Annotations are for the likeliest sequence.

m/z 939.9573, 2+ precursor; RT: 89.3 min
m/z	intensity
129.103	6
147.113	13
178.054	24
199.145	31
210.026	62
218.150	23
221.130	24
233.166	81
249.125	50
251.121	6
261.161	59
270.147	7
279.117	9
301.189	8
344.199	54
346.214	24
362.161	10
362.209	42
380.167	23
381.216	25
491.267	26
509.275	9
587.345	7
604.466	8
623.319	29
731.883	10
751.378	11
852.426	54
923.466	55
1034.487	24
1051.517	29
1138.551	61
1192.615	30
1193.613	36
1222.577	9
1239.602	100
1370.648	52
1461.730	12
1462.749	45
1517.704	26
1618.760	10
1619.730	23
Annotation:
147.113	y1
218.150	y2
381.216	y3
623.319	y5
751.378	y6
852.426	y7
923.466	y8
1051.517	y9
1138.551	y10
1239.602	y11
1517.704	y13
1618.760	y14
261.161	b2
362.209	b3
509.275	b4
1370.648	b12
129.103	y1-H2O
1034.487	y9-NH3
1222.577	y11-NH3
344.199	b3-H2O
491.267	b4-H2O
233.166	a2
221.130	int TF-CO
249.125	int TF
251.121	int FM-CO
279.117	int FM
380.167	int TFM
Putative peptide: FITFMTSQATQNQYAK
ID confidence: confident, 99%
Modifications: none
Precursor error: +1.0 ppm
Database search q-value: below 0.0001
Precursor neutral mass: 1877.900 Da

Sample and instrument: Digestion protease: trypsin. Data acquired on Q Exactive.